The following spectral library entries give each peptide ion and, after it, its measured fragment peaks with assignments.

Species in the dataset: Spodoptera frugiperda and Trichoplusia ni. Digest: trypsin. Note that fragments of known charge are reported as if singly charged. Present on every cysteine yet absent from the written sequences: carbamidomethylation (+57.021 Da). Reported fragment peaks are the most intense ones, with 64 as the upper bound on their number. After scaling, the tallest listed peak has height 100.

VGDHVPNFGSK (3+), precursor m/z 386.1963
120.081	45	imm(F)
129.102	41	a2+
130.086	15	y1-NH3+
131.176	5	?
136.075	13	?
147.113	26	y1+
156.077	6	?
159.091	7	?
170.354	6	?
172.071	8	?
172.742	7	?
175.119	37	?
205.700	7	?
209.138	8	?
212.103	12	?
216.112	7	?
223.156	13	?
224.027	8	?
225.688	8	?
237.125	37	?
246.156	11	?
251.150	15	?
253.093	14	?
262.139	9	?
282.119	11	?
288.203	15	?
291.167	32	y3+
292.104	29	?
310.114	94	int GDH
375.225	9	?
381.190	36	a4+
409.184	41	b4+
438.234	13	y4+
449.237	10	?
507.234	64	?
531.307	15	?
552.282	10	y5+
632.304	10	y6-NH3+
649.330	100	y6+
748.395	9	y7+
995.099	8	?
ID confidence: confident

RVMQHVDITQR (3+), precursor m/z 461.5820
129.103	3	?
130.087	3	?
147.113	5	?
166.087	7	?
175.119	7	y1+
215.102	2	int VD
221.104	2	?
230.114	2	int TQ
260.198	2	?
267.109	2	?
286.151	4	y2-NH3+
341.020	2	?
359.029	28	?
359.224	2	a3+
387.216	9	b3+
404.228	13	y3+
407.266	3	?
411.208	2	?
414.177	4	?
429.089	18	?
445.122	3	?
487.281	14	a4+
498.254	3	b4-NH3+
514.216	2	?
515.277	76	b4+
517.312	30	y4+
531.779	3	b9-H2O++
544.325	2	?
545.330	3	?
579.326	2	?
597.291	2	?
605.343	2	?
607.316	8	?
615.314	3	y5-NH3+
624.341	39	a5+
632.338	100	y5+
635.309	11	b5-NH3+
642.324	3	?
652.335	81	b5+
661.288	1	?
662.279	4	?
673.369	4	?
674.373	4	?
675.377	6	?
707.388	4	?
723.409	5	a6+
731.406	42	y6+
741.389	3	?
751.405	7	b6+
756.411	2	?
757.409	3	?
758.409	5	?
775.373	2	?
821.409	2	?
822.407	22	?
849.407	3	b7-NH3+
855.476	5	?
857.478	8	?
866.431	25	b7+
868.459	15	y7+
921.477	16	?
979.516	3	b8+
1365.706	8	?
1382.733	58	p+
ID confidence: confident

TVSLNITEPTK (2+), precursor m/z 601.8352
128.107	2	?
129.103	3	y1-H2O+
147.113	3	y1+
173.129	88	a2+
175.119	2	?
185.165	19	?
186.087	1	?
199.108	1	int PT
200.139	2	int LN-CO
201.124	26	b2+
213.160	10	?
228.135	3	int LN
248.160	2	y2+
270.144	7	b3-H2O+
288.155	7	b3+
315.167	7	int SLN
327.201	3	y3-H2O+
345.214	33	y3+
355.234	2	?
359.241	3	?
383.228	2	b4-H2O+
428.251	2	int SLNI
456.246	6	y4-H2O+
472.325	3	?
474.257	6	y4+
511.288	2	?
529.298	1	?
575.304	18	y5+
640.328	5	?
658.345	2	?
688.388	11	y6+
716.396	2	?
717.401	4	?
785.400	3	y7-NH3+
802.430	45	y7+
901.445	1	?
915.519	13	y8+
917.470	4	?
918.472	14	?
971.489	2	?
972.487	5	?
984.533	5	y9-H2O+
988.511	9	?
989.510	58	?
1002.548	100	y9+
1088.570	4	?
1184.647	1	?
ID confidence: confident

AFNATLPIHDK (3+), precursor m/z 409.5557
120.081	75	imm(F)
129.102	3	y1-H2O+
130.087	1	y1-NH3+
136.076	1	?
141.066	5	?
141.102	2	?
145.097	1	int AT-CO
147.113	5	y1+
157.134	5	?
158.093	16	int NA-CO
166.061	1	?
173.092	2	int AT
183.149	5	int LP-CO
186.088	10	int NA
187.144	10	int TL-CO
191.118	50	a2+
195.087	1	?
197.128	1	int TL-H2O
211.144	2	int LP
215.140	3	int TL
217.098	4	?
219.113	9	b2+
229.002	5	?
244.164	5	?
251.152	4	int IH
253.094	18	int HD
262.118	4	int FN
262.145	7	?
269.124	13	int NAT-H2O
271.029	6	?
271.104	6	?
279.146	6	?
287.135	5	int NAT
296.165	3	y5-H2O++
303.203	1	?
333.156	6	b3+
348.203	10	int PIH
361.713	3	y6++
366.179	2	int IHD
381.189	5	y3-H2O+
382.203	2	?
394.174	3	?
399.200	44	y3+
416.195	1	?
463.232	14	int PIHD
481.243	4	?
512.282	9	y4+
517.299	3	?
518.304	4	?
522.269	4	?
537.256	3	?
576.313	2	?
591.325	6	y5-H2O+
609.336	100	y5+
632.371	2	?
633.375	2	?
704.385	5	?
722.419	15	y6+
823.469	17	y7+
894.501	3	y8+
895.516	1	?
904.495	4	?
1053.480	2	?
1210.562	7	?
ID confidence: confident

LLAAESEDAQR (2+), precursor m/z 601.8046
143.082	3	int AA
157.134	2	int LA-CO
175.119	4	y1+
178.232	2	?
185.129	3	int LA
199.181	36	a2+
201.087	1	int AE
227.176	23	b2+
256.165	2	int LAA
272.124	2	int AAE
286.151	1	y2-NH3+
298.213	10	b3+
341.255	1	a4+
360.154	1	?
369.251	1	b4+
374.215	10	y3+
385.209	2	int LAAE
473.237	19	?
489.243	5	y4+
522.252	2	?
618.284	7	y5+
705.318	29	y6+
816.344	6	y7-H2O+
834.361	28	y7+
905.397	40	y8+
958.422	3	y9-H2O+
959.412	2	y9-NH3+
976.435	100	y9+
1089.516	6	y10+
ID confidence: confident